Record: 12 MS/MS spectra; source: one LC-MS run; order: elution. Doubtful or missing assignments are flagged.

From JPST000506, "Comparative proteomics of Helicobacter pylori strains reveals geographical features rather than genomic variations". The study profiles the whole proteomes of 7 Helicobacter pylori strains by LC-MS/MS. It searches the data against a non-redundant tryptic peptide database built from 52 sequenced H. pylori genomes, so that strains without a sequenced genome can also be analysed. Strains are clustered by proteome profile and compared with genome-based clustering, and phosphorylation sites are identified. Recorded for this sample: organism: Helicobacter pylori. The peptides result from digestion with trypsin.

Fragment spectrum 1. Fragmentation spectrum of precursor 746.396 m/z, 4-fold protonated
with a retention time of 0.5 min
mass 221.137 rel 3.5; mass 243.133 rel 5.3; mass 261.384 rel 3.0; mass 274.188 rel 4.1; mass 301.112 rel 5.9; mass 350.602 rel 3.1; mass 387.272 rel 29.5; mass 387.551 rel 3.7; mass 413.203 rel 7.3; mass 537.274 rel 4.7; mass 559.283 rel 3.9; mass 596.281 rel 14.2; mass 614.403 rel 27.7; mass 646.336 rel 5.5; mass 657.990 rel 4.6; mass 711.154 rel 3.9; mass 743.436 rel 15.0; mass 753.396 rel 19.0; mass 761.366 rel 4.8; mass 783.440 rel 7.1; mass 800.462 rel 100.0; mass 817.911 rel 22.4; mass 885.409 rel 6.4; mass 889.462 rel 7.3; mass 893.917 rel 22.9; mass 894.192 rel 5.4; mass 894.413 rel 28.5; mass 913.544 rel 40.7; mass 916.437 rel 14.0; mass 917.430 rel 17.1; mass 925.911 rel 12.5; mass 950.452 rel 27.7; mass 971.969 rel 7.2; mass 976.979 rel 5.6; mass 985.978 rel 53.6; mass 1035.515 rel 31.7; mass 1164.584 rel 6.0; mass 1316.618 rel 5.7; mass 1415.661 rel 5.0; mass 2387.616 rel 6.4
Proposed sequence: SPLDN(deam)KPFEEYLHSQIAVIGENILVR
Est. probability: 60%
Alternatives: SPLDNKPFEEYLHSQ(deam)IAVIGENILVR (prob. 20%); another sequence or form (prob. 20%)
Annotation (first sequence): 800.462 (y7); 985.978 (b17 2+); 913.544 (y8); 1035.515 (b18 2+); 387.272 (y3); 894.413 (b15 2+ isotope); 614.403 (y5); 950.452 (b16 2+); 893.917 (b15 2+); 743.436 (y6); 596.281 (b15 3+); 413.203 (b4); 783.440 (y7-NH3); 885.409 (b15-NH3 2+); 301.112 (int(GEN)); 976.979 (b17-H2O 2+); 274.188 (y2)

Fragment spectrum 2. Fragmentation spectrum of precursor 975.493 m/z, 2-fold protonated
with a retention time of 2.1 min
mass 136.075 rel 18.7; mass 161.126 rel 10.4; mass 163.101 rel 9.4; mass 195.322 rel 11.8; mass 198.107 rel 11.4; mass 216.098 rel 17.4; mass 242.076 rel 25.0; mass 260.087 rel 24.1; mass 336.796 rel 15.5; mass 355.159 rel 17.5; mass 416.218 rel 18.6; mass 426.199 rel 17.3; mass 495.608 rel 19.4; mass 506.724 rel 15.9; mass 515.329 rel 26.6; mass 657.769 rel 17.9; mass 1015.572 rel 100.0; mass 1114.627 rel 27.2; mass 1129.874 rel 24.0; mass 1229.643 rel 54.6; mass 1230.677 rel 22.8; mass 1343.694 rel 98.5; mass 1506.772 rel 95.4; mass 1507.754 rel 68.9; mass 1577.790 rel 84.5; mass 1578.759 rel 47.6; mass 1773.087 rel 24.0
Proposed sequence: N(deam)GSIAYNDVSNLWNIIR
Est. probability: 90%
Modified residues: deamidation on N1
Molecular formula: C86H132N24O28
Intensity explained: 64%
Residues whose order the peaks leave open: N1-S3, S10-W13, N14-R17
Annotation: 1015.572 (y8); 1343.694 (y11); 1506.772 (y12); 1577.790 (y13); 1229.643 (y10); 1114.627 (y9); 515.329 (y4); 242.076 (b3-H2O); 260.087 (b3); 136.075 (imm(Y)); 355.159 (b4-H2O); 426.199 (b5-H2O)

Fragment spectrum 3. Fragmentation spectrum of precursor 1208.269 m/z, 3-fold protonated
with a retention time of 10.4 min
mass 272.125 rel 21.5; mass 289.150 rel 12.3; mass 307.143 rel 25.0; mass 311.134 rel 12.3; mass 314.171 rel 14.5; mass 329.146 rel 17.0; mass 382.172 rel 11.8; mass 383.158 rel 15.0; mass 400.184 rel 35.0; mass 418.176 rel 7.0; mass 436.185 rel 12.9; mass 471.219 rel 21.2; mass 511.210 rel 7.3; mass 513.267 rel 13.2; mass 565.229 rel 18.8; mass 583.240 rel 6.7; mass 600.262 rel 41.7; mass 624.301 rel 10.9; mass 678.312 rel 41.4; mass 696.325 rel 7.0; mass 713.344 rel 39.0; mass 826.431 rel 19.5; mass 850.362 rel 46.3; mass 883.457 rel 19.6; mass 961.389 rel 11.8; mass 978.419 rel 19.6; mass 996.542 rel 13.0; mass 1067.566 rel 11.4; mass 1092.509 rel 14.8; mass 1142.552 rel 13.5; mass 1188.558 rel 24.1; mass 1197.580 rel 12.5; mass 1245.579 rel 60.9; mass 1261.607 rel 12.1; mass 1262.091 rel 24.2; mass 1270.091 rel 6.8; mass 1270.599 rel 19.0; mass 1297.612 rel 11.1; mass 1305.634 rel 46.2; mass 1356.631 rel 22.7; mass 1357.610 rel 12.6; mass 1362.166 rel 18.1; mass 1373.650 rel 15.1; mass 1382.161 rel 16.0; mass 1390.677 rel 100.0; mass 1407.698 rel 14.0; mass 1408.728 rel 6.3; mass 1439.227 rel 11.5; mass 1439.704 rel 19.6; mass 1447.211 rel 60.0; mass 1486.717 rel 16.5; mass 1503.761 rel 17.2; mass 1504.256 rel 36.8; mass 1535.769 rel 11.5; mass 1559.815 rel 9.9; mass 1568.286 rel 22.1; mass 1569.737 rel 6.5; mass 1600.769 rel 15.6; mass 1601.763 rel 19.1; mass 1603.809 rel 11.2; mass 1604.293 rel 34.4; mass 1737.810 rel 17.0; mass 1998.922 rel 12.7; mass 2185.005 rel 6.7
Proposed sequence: AN(deam)AQAEILNLAKQVADNFHSIQGPIQGDLEEC(cam)K
Est. probability: 45%
Alternatives: ANAQAEILN(deam)LAKQVADNFHSIQGPIQGDLEEC(cam)K (prob. 20%); ANAQAEILNLAKQVADN(deam)FHSIQGPIQGDLEEC(cam)K (prob. 10%); ANAQAEILNLAKQ(deam)VADNFHSIQGPIQGDLEEC(cam)K (prob. 5%); another sequence or form (prob. 20%)
Annotation (first sequence): 1245.579 (y11); 850.362 (y7); 678.312 (y5); 400.184 (int(AQAE)); 307.143 (y2); 1188.558 (y10); 978.419 (y8); 883.457 (b17 2+); 826.431 (b16 2+); 565.229 (y4); 329.146 (int(QAE)); 1486.717 (y13); 314.171 (int(AEI)); 436.185 (y3); 311.134 (int(QAE-H2O)); 961.389 (y8-NH3); 418.176 (y3-H2O)

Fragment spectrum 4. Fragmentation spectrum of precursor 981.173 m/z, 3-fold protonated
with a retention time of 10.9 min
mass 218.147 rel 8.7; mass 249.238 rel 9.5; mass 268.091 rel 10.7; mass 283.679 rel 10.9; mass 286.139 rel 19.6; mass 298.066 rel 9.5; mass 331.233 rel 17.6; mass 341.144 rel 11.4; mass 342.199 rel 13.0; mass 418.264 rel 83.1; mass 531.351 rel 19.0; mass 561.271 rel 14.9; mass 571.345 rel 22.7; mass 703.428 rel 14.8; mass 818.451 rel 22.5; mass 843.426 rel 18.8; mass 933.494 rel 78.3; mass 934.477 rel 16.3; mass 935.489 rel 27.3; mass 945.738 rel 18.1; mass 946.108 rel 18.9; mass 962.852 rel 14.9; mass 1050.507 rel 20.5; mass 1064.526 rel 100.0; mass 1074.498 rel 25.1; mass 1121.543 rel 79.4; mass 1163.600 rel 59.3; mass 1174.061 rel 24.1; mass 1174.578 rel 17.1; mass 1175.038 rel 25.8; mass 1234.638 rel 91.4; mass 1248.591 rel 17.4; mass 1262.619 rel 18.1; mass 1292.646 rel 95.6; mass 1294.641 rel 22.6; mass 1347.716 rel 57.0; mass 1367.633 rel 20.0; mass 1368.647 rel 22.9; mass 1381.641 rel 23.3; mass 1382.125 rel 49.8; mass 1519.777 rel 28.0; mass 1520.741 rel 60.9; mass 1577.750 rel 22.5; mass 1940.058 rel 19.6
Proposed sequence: KLDTLSYNDALIGDIEVM(ox)DDTAISLAK picked at isotope +1
Est. probability: 90%
Modified residues: oxidation on M18
Molecular formula: C127H210N30O47S
Intensity explained: 52%
Taxon: Helicobacter pylori
Residues whose order the peaks leave open: K1-D3, T4-L5, S6-N8, G13-D14, I15-M18, T21-A22, A26-K27
Annotation: 1292.646 (y24 2+); 1234.638 (b11); 418.264 (y4); 1121.543 (b10); 933.494 (y9); 1347.716 (b12); 1519.777 (b14); 935.489 (b8); 571.345 (b5); 818.451 (y8); 1050.507 (b9); 286.139 (int(IGD)); 531.351 (y5); 331.233 (y3); 561.271 (b10 2+); 703.428 (y7); 342.199 (int(IEV)); 218.147 (y2)

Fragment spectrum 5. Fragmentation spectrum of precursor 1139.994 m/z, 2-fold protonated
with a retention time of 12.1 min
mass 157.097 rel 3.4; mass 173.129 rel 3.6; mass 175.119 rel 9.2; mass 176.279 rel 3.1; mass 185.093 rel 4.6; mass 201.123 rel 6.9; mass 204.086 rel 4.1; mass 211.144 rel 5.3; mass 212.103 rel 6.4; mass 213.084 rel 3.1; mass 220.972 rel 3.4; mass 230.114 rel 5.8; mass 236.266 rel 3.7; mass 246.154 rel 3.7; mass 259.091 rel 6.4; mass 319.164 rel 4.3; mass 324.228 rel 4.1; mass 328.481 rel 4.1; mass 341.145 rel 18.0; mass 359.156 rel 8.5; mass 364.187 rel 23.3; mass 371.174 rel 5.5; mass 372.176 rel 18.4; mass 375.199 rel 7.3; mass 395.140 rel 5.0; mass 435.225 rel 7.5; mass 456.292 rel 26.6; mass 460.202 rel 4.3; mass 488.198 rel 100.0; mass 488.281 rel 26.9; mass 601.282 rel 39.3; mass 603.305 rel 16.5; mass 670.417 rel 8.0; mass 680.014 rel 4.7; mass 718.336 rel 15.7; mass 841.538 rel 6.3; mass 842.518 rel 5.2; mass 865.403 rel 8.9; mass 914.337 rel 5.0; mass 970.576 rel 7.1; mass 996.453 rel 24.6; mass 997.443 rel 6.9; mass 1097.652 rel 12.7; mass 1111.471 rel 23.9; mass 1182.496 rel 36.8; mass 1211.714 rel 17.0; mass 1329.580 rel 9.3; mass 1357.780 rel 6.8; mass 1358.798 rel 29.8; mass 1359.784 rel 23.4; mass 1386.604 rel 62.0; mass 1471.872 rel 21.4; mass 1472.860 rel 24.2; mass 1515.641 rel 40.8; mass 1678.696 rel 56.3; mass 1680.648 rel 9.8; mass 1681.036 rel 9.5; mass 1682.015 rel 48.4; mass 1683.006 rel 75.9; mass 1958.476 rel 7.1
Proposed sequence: (cam)-ATEEIYEGFADMFDDLAER
Est. probability: 70%
Alternatives: another sequence or form (prob. 30%)
Annotation: 488.198 (b4); 1386.604 (y12); 1678.696 (y14); 1515.641 (y13); 601.282 (b5); 488.281 (y4); 996.453 (y8); 1111.471 (y9); 372.176 (int(EEI)); 341.145 (b3-H2O); 603.305 (y5); 718.336 (y6); 1329.580 (y11); 175.119 (y1); 865.403 (y7); 359.156 (b3); 375.199 (y3); 212.103 (b2-H2O); 259.091 (int(EE)); 230.114 (b2); 460.202 (a4)

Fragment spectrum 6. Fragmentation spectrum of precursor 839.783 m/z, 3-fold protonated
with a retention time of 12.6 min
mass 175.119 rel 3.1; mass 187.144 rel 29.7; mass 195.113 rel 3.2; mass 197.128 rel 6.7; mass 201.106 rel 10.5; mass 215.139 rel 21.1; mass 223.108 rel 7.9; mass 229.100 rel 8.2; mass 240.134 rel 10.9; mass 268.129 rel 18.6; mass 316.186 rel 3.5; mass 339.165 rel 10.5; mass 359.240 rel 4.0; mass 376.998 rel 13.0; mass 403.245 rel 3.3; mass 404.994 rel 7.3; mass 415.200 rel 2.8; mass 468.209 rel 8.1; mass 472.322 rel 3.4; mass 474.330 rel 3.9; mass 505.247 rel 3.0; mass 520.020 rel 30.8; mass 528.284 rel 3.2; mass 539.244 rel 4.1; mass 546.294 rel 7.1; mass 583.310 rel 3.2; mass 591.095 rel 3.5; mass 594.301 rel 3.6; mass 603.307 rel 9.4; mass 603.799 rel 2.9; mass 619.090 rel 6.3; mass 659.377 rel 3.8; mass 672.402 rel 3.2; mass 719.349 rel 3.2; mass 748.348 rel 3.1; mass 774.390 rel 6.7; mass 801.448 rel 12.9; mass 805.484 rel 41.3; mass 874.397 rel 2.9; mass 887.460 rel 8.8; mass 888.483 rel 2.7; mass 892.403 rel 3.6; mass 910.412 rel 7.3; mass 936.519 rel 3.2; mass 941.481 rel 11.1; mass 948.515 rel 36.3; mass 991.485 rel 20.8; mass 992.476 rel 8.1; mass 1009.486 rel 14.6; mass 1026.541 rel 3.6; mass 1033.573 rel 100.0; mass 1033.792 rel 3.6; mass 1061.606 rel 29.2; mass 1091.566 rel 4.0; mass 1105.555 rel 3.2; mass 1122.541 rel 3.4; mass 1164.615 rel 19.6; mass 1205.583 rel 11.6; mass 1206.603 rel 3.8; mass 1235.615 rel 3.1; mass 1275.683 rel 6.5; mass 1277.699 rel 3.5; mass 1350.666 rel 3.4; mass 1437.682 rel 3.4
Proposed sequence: TLTSSFESGVITLM(ox)PMPSFTLIK picked at isotope +1
Est. probability: 90%
Modified residues: oxidation on M14
Molecular formula: C114H186N24O35S2
Intensity explained: 43%
Taxon: Helicobacter pylori
Residues whose order the peaks leave open: T1-L2, S4-G9, I11-M14, P17-F19, L21-K23
Annotation: 1033.573 (y9); 805.484 (y7); 187.144 (y3 2+); 215.139 (b2); 1009.486 (b10); 201.106 (int(PM-CO)); 229.100 (int(PM)); 910.412 (b9); 546.294 (int(PSFTL)); 197.128 (b2-H2O); 1275.683 (y11-H2O); 474.330 (y4); 659.377 (int(PSFTLI)); 892.403 (b9-H2O); 316.186 (b3); 403.245 (y7 2+); 936.519 (y8); 748.348 (b7-H2O)

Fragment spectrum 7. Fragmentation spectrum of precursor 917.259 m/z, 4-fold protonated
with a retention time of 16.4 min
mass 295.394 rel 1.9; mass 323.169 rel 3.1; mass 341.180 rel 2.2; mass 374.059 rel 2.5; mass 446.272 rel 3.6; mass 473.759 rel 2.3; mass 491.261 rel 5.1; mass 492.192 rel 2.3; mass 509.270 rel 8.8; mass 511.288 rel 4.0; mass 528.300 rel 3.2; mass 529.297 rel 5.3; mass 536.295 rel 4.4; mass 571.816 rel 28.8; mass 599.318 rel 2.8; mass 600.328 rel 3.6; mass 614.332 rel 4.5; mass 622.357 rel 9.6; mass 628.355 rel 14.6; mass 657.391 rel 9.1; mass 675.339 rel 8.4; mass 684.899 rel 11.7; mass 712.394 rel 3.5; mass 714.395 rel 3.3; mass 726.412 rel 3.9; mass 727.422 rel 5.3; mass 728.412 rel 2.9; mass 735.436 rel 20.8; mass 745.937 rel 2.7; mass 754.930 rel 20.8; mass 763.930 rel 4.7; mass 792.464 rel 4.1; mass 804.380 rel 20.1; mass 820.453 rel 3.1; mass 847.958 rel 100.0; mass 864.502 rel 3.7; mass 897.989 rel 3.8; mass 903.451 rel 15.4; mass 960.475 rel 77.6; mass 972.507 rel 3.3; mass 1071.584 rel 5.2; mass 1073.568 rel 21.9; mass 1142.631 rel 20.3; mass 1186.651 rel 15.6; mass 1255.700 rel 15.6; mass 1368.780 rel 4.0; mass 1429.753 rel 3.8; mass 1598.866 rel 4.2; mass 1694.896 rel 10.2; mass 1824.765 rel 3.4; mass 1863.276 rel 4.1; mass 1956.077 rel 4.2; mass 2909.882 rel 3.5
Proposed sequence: SIQSLKPSMVALITGLSEVP(ox)PAGSVLIGVENDSIAR picked at isotope +1
Est. probability: 45%
Alternatives: SIQSLKPSMVALITGLSEVPP(ox)AGSVLIGVENDSIAR picked at isotope +1 (prob. 45%)
Taxon: Helicobacter pylori
Annotation (first sequence): 960.475 (y9); 571.816 (b11 2+); 1073.568 (y10); 754.930 (b15-H2O 2+); 1142.631 (b11); 804.380 (y7); 1255.700 (b12); 1186.651 (y11); 903.451 (y8); 628.355 (b12 2+); 684.899 (b13 2+); 657.391 (b6); 675.339 (y6); 529.297 (b5); 1071.584 (b10); 763.930 (b15 2+); 536.295 (b10 2+); 1368.780 (b13); 511.288 (b5-H2O); 726.412 (b14-H2O 2+); 1429.753 (y14); 446.272 (y4); 972.507 (b9); 599.318 (int(PSMVAL))

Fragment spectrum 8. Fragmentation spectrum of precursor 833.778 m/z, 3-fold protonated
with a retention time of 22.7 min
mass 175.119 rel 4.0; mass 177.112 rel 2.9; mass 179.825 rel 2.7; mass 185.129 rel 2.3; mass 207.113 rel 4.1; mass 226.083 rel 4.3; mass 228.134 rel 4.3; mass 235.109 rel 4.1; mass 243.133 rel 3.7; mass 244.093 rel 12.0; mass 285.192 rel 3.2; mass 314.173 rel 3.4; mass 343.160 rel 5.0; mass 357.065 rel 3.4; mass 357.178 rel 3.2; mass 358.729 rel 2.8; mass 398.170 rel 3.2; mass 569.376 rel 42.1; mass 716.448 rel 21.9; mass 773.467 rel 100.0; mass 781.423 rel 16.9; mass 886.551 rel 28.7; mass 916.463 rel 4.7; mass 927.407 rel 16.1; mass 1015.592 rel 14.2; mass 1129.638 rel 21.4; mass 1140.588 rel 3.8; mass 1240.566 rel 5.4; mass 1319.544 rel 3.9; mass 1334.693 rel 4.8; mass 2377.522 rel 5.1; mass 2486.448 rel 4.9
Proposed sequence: YAYTELEALEAINEIGFPAIIR picked at isotope +3
Est. probability: 90%
Modified residues: none
Molecular formula: C116H178N26O35
Intensity explained: 78%
Taxon: Helicobacter pylori
Residues whose order the peaks leave open: Y1-A2, T4-I12, P18-I21
Annotation: 773.467 (y7); 569.376 (y5); 886.551 (y8); 716.448 (y6); 1129.638 (y10); 1015.592 (y9); 244.093 (int(NE)); 228.134 (int(IN)); 226.083 (int(NE-H2O)); 207.113 (a2); 235.109 (b2); 175.119 (y1); 243.133 (int(EL)); 314.173 (int(LEA)); 285.192 (y5 2+); 357.178 (int(INE)); 398.170 (b3); 358.729 (y6 2+); 185.129 (int(AL))

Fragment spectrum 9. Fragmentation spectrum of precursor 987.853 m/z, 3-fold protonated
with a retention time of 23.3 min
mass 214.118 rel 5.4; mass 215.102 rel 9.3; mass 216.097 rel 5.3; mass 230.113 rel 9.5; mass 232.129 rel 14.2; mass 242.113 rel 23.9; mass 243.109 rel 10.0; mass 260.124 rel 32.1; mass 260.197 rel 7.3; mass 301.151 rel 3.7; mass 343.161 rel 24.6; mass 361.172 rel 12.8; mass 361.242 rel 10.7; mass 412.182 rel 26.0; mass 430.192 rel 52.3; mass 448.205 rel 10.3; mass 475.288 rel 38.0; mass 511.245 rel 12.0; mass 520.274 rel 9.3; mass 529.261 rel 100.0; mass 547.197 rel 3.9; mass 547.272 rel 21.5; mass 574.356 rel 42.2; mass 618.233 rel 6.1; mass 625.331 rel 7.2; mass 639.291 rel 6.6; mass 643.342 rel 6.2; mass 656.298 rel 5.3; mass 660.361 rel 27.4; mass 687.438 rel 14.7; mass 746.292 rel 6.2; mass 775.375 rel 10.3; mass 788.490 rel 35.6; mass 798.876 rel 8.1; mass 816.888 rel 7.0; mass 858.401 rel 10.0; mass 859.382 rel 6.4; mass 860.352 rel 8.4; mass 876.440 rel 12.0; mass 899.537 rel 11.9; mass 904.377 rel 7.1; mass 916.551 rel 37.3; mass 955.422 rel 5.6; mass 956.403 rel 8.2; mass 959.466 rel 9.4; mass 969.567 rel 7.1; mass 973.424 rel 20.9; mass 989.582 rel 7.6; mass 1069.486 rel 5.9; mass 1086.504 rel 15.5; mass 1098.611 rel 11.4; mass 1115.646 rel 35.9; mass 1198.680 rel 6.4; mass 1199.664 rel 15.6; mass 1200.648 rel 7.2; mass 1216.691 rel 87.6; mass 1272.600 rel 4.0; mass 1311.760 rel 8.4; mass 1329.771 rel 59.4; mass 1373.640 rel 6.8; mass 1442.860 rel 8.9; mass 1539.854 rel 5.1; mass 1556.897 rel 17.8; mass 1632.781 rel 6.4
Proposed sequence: (cam)-TTTSVIDTTNDAQNLLTQAQTIVNTLK
Est. probability: 75%
Alternatives: another sequence or form (prob. 25%)
Annotation: 529.261 (b5-H2O); 1216.691 (y11); 1329.771 (y12); 430.192 (b4-H2O); 574.356 (y5); 475.288 (y4); 916.551 (y8); 1115.646 (y10); 788.490 (y7); 260.124 (b2); 660.361 (b6); 343.161 (b3-H2O); 242.113 (b2-H2O); 547.272 (b5); 1556.897 (y14); 1199.664 (y11-NH3); 687.438 (y6); 232.129 (a2); 361.172 (b3); 876.440 (b8); 1098.611 (y10-NH3); 361.242 (y3); 775.375 (b7); 448.205 (b4); 243.109 (int(QN)); 230.113 (int(TQ)); 959.466 (b9-H2O); 1442.860 (y13); 1311.760 (y12-H2O); 260.197 (y2); 969.567 (y9-H2O); 1632.781 (b15); 1198.680 (y11-H2O); 214.118 (int(VN)); 216.097 (int(TN)); 301.151 (int(TQA))

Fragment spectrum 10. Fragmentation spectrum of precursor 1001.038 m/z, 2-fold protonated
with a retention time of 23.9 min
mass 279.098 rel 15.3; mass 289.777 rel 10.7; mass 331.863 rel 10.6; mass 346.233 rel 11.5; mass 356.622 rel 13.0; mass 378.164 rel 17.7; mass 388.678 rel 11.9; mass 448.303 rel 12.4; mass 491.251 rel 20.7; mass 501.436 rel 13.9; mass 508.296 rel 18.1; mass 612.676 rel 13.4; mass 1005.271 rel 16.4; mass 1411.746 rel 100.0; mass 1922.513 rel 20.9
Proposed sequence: N(deam)YVLVPDNVISLLAENAR
Est. probability: 55%
Alternatives: another sequence or form (prob. 45%)
Annotation: 1411.746 (y13); 491.251 (b4); 378.164 (b3); 279.098 (b2)

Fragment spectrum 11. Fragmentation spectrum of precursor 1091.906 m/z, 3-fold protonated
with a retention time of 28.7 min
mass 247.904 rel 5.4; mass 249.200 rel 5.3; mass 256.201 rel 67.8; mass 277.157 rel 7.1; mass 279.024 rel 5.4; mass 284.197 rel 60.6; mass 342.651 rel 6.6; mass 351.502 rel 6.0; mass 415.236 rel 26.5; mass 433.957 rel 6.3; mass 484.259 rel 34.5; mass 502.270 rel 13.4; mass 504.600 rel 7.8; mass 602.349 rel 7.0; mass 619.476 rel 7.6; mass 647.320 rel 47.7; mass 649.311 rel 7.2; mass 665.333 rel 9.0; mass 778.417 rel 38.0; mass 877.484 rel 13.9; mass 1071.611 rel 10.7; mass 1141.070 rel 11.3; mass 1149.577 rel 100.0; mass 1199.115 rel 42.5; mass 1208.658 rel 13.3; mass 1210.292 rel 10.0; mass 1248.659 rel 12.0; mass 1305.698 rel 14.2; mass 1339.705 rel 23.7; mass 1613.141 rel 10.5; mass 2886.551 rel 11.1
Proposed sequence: (cam)-LLMSYLVVPTTANFNNVMHGGELLNLLDK
Est. probability: 40%
Alternatives: another sequence or form (prob. 60%)
Annotation: 1149.577 (y21 2+); 256.201 (a2); 284.197 (b2); 647.320 (b5-H2O); 1199.115 (y22 2+); 778.417 (b6); 484.259 (b4-H2O); 415.236 (b3); 1339.705 (y12); 877.484 (b7); 502.270 (b4); 1208.658 (y11); 1248.659 (y23 2+); 1141.070 (y21-NH3 2+); 1071.611 (y10); 665.333 (b5); 277.157 (int(YL)); 602.349 (y5)

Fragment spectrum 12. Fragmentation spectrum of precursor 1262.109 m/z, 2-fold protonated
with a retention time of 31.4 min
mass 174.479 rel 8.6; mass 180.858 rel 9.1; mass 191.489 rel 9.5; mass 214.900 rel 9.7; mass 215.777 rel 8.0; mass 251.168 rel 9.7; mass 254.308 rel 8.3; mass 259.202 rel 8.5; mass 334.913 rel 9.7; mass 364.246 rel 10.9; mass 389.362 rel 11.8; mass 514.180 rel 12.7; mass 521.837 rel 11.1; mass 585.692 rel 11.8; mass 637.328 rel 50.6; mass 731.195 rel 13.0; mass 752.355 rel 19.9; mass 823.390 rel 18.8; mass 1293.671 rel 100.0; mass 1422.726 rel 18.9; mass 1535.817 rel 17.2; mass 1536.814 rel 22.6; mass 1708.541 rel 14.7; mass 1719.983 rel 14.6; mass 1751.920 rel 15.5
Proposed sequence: EDEGTIEDVIEPFLLAN(deam)GYLER
Est. probability: 90%
Modified residues: deamidation on N17
Molecular formula: C112H171N25O41
Intensity explained: 59%
Taxon: Helicobacter pylori
Residues whose order the peaks leave open: E1-V9, P12-L15, G18-R22
Annotation: 1293.671 (y11); 637.328 (y5); 1536.814 (y13 isotope); 752.355 (y6); 1422.726 (y12); 823.390 (y7); 1535.817 (y13); 514.180 (b5-H2O)